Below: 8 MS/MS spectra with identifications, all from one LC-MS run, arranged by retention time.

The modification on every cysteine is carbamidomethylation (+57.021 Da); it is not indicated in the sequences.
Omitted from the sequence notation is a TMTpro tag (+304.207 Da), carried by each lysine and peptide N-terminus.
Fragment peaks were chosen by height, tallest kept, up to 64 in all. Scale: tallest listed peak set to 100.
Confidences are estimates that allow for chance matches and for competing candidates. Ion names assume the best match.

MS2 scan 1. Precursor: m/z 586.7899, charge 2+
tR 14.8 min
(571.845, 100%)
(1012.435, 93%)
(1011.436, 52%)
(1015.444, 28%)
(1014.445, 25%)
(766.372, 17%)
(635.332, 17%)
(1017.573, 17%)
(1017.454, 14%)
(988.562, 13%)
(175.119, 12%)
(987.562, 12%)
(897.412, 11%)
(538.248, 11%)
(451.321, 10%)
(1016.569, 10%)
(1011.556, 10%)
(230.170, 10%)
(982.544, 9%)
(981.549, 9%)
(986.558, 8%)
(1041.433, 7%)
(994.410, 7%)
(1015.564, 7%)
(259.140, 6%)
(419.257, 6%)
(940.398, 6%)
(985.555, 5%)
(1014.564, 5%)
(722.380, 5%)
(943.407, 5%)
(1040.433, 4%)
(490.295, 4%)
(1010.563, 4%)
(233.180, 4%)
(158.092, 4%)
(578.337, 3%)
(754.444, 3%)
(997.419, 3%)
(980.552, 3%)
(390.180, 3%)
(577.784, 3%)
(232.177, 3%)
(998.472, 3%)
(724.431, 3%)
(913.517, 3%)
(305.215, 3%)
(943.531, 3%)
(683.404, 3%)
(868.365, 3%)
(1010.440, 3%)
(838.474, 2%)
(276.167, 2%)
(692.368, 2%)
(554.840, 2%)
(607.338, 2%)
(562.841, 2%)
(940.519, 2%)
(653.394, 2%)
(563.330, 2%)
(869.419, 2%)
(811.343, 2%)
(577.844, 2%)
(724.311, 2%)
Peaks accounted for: 175.119 = y1 +R; 276.167 = y2 +T; 538.248 = y4 +MM; 724.311 = y6 +GE; 811.343 = y7 +S; 635.332 = b4; 766.372 = b5 +M; 897.412 = b6 +M; 158.092 = y1-NH3; 259.140 = y2-NH3; 390.180 = y3-NH3; 607.338 = a4; 869.419 = a6; 577.784 = prec-H2O++; 305.215 = whole tag
Putative peptide: GSGEMMTR (strong)

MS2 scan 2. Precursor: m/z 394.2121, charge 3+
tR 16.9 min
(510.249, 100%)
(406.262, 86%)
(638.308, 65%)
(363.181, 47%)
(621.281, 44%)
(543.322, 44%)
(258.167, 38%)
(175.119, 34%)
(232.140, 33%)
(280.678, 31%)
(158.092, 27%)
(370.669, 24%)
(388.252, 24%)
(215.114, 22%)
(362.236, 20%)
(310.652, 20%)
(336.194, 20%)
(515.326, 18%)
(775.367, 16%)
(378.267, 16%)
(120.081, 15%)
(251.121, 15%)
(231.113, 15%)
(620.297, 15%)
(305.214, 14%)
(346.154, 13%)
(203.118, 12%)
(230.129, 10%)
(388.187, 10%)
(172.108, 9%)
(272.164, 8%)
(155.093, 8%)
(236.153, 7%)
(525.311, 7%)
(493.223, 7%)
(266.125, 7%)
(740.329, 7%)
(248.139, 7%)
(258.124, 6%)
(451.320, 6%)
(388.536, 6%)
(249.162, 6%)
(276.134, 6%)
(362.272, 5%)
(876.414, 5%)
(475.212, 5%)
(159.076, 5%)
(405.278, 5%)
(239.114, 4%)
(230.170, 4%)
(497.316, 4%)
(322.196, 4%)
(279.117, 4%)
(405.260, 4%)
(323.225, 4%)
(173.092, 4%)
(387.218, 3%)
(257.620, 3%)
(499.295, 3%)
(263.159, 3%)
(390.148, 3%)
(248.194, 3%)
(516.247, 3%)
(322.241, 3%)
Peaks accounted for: 175.119 = y1 +R; 232.140 = y2 +G; 363.181 = y3 +M; 510.249 = y4 +F; 638.308 = y5 +Q; 775.367 = y6 +H; 388.187 = y6++; 406.262 = b1 +T; 543.322 = b2 +H; 272.164 = b2++; 336.194 = b3++ +Q; 158.092 = y1-NH3; 215.114 = y2-NH3; 346.154 = y3-NH3; 493.223 = y4-NH3; 621.281 = y5-NH3; 525.311 = b2-H2O; 263.159 = b2-H2O++; 378.267 = a1; 515.326 = a2; 388.536 = prec-NH3+++; 248.139 = internal-QF-CO; 251.121 = internal-FM-CO; 266.125 = internal-HQ; 276.134 = internal-QF; 279.117 = internal-FM; 120.081 = F immonium; 305.214 = whole tag
Putative peptide: THQFMGR (very strong)

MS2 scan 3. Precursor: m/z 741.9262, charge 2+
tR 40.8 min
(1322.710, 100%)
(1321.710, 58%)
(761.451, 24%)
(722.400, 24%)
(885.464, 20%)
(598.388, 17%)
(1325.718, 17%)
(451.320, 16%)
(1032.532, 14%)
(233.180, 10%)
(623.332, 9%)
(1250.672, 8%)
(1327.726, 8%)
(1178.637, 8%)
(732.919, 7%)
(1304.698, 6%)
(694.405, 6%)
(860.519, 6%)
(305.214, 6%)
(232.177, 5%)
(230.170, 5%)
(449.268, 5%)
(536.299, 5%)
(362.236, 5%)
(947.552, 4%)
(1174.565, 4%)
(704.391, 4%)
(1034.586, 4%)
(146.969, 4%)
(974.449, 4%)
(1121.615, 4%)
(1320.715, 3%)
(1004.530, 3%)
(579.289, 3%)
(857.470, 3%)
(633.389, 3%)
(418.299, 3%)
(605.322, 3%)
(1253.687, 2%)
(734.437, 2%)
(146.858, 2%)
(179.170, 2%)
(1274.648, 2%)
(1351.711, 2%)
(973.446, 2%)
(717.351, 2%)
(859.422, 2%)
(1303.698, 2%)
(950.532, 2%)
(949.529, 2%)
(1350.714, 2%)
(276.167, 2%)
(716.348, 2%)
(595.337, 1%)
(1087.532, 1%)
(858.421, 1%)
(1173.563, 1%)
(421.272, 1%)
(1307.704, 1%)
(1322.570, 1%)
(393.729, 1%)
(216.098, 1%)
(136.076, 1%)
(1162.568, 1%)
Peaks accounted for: 451.320 = y1 +K; 598.388 = y2 +F; 761.451 = y3 +Y; 860.519 = y4 +V; 947.552 = y5 +S; 1034.586 = y6 +S; 1121.615 = y7 +S; 362.236 = b1 +G; 449.268 = b2 +S; 536.299 = b3 +S; 623.332 = b4 +S; 722.400 = b5 +V; 885.464 = b6 +Y; 1032.532 = b7 +F; 605.322 = b4-H2O; 704.391 = b5-H2O; 421.272 = a2; 595.337 = a4; 694.405 = a5; 857.470 = a6; 1004.530 = a7; 732.919 = prec-H2O++; 136.076 = Y immonium; 305.214 = whole tag
Putative peptide: GSSSVYFK (very strong)
Probably co-isolated: ISQTSQVSIDAAHGYSPR/3 at m/z 741.06, with 579.289 = y5; 633.389 = b3; 716.348 = y6; 734.437 = b4; 858.421 = y8; 949.529 = b6; 973.446 = y9; 1173.563 = y11

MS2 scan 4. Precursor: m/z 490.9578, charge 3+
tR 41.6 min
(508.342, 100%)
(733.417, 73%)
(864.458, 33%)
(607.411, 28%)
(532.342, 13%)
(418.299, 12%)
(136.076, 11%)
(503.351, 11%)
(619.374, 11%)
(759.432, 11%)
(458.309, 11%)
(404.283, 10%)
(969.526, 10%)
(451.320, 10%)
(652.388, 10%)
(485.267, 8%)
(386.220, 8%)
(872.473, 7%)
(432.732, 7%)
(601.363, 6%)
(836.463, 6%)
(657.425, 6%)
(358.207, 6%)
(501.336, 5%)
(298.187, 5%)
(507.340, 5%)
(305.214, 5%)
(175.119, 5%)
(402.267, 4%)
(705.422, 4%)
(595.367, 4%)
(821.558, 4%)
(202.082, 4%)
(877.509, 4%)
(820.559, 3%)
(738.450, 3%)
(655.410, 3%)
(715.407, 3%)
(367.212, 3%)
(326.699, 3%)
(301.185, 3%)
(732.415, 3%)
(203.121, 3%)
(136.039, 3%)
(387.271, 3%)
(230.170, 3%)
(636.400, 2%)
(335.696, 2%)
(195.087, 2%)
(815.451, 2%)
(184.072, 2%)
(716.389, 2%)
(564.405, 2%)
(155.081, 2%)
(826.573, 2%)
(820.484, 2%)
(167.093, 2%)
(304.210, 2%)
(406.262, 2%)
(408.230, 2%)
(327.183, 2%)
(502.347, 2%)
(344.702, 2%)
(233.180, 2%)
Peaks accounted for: 451.320 = y1 +K; 508.342 = y2 +G; 607.411 = y3 +V; 304.210 = y3++; 738.450 = y4 +M; 418.299 = b1 +L; 532.342 = b2 +N; 619.374 = b3 +S; 733.417 = b4 +N; 864.458 = b5 +M; 601.363 = b3-H2O; 715.407 = b4-H2O; 716.389 = b4-NH3; 705.422 = a4; 836.463 = a5; 184.072 = internal-NS-H2O; 202.082 = internal-NS; 305.214 = whole tag
Putative peptide: LNSNMVGK (very strong)

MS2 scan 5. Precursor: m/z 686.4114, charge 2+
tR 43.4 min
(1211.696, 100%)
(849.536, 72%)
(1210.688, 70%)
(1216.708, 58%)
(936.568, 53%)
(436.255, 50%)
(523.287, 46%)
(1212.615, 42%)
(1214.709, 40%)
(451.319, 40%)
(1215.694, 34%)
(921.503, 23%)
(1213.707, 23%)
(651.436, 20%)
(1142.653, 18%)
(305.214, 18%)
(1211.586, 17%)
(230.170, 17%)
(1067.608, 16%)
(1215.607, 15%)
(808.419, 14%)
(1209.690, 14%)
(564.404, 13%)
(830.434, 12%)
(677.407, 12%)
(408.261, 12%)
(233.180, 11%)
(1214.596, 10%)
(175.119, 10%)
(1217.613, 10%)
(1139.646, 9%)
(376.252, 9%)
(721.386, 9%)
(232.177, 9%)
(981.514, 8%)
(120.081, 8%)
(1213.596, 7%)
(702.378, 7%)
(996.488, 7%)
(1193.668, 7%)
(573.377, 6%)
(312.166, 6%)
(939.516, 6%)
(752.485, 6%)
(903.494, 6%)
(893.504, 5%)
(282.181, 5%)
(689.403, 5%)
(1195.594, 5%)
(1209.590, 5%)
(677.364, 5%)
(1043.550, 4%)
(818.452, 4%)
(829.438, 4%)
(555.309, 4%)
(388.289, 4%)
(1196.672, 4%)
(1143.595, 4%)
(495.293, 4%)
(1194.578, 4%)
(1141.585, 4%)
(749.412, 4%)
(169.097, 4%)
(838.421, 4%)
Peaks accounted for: 451.319 = y1 +K; 564.404 = y2 +L; 651.436 = y3 +S; 752.485 = y4 +T; 849.536 = y5 +P; 936.568 = y6 +S; 436.255 = b1 +M; 523.287 = b2 +S; 721.386 = b4 +PT; 808.419 = b5 +S; 921.503 = b6 +L; 903.494 = b6-H2O; 408.261 = a1; 495.293 = a2; 893.504 = a6; 677.407 = prec-H2O++; 305.214 = whole tag
Putative peptide: MSPTSLK (very strong)

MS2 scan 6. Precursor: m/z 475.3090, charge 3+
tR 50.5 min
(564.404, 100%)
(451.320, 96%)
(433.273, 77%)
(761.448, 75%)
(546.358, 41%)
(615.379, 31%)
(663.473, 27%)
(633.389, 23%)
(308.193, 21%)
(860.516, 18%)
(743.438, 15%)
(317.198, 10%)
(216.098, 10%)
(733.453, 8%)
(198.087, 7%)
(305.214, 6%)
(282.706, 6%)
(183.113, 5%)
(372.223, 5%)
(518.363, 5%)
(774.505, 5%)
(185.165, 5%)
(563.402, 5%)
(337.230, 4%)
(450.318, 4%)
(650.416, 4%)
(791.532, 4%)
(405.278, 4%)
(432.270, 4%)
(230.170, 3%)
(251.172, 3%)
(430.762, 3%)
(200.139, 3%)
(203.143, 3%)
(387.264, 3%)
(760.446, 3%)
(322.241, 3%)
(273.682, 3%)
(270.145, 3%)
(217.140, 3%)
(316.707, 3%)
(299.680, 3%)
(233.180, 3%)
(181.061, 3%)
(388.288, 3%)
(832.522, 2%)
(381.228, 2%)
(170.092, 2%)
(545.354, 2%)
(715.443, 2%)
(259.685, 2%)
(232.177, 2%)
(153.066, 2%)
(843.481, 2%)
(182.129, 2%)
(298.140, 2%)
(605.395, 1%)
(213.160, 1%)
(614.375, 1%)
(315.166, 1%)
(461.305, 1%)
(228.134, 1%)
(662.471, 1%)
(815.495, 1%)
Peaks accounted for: 451.320 = y1 +K; 564.404 = y2 +L; 282.706 = y2++; 663.473 = y3 +V; 791.532 = y4 +Q; 433.273 = b1 +Q; 546.358 = b2 +I; 633.389 = b3 +S; 761.448 = b4 +Q; 860.516 = b5 +V; 774.505 = y4-NH3; 615.379 = b3-H2O; 743.438 = b4-H2O; 405.278 = a1; 518.363 = a2; 605.395 = a3; 733.453 = a4; 832.522 = a5; 185.165 = internal-VL-CO; 198.087 = internal-SQ-H2O; 200.139 = internal-QV-CO; 213.160 = internal-VL; 216.098 = internal-SQ; 228.134 = internal-QV; 315.166 = internal-SQV; 305.214 = whole tag
Putative peptide: QISQVLK (very strong)

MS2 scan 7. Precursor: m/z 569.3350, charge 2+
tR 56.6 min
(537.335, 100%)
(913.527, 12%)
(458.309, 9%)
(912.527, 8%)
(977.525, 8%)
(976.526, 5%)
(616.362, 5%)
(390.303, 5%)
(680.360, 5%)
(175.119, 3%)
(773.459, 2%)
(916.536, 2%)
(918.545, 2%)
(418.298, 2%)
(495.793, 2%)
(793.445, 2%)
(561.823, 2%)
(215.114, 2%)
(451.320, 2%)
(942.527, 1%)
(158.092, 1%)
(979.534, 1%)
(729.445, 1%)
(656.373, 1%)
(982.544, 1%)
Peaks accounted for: 175.119 = y1 +R; 458.309 = y4 +ILG; 418.298 = b1 +I; 680.360 = b3 +M[Oxidation]D; 793.445 = b4 +I; 158.092 = y1-NH3; 215.114 = y2-NH3; 656.373 = y6-CH4SO; 616.362 = b3-CH4SO; 729.445 = b4-CH4SO; 390.303 = a1; 537.335 = a2
Putative peptide: IM[Oxidation]DILGR (very strong)

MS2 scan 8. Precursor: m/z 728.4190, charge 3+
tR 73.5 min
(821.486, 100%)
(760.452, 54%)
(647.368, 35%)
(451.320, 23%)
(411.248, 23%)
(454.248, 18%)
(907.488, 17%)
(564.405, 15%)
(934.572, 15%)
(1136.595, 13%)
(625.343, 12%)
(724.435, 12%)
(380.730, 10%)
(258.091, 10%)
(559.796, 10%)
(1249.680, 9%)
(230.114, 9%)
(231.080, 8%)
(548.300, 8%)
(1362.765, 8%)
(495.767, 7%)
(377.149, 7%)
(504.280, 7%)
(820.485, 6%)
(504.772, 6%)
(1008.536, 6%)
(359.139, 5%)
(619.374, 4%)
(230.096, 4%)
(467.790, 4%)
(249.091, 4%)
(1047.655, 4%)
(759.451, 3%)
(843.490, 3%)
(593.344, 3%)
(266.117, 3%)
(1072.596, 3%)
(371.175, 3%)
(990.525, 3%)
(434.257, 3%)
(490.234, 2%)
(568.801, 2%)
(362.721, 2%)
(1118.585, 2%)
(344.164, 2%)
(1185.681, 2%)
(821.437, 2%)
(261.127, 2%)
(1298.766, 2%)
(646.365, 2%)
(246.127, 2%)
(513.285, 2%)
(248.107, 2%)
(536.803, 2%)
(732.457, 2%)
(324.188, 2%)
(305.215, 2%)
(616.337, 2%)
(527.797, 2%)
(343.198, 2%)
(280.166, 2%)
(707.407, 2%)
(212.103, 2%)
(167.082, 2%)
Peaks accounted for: 451.320 = y1 +K; 564.405 = y2 +I; 724.435 = y3 +C; 362.721 = y3++; 821.486 = y4 +P; 411.248 = y4++; 934.572 = y5 +L; 467.790 = y5++; 1047.655 = y6 +I; 434.257 = b1 +E; 548.300 = b2 +N; 647.368 = b3 +V; 760.452 = b4 +I; 907.488 = b5 +M[Oxidation]; 1008.536 = b6 +T; 1136.595 = b7 +Q; 1249.680 = b8 +I; 1362.765 = b9 +L; 707.407 = y3-NH3; 843.490 = b5-CH4SO; 990.525 = b6-H2O; 1072.596 = b7-CH4SO; 1118.585 = b7-H2O; 1185.681 = b8-CH4SO; 1298.766 = b9-CH4SO; 619.374 = a3; 732.457 = a4; 212.103 = internal-TQ-H2O; 230.096 = internal-PC-CO; 230.114 = internal-TQ; 231.080 = internal-M[Oxidation]T-H2O; 249.091 = internal-M[Oxidation]T; 258.091 = internal-PC; 261.127 = internal-IM[Oxidation]; 343.198 = internal-TQI; 359.139 = internal-M[Oxidation]TQ-H2O; 371.175 = internal-LPC; 377.149 = internal-M[Oxidation]TQ; 490.234 = internal-IM[Oxidation]TQ; 305.215 = whole tag
Putative peptide: ENVIM[Oxidation]TQILPCIK (very strong)

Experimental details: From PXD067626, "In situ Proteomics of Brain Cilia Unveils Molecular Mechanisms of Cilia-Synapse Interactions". Material from Mus musculus was analysed. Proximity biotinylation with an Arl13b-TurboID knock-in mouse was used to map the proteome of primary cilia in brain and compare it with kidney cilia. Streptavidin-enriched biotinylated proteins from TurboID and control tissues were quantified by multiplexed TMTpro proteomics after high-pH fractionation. Protease for the digest: trypsin. The experiment used HCD for fragmentation.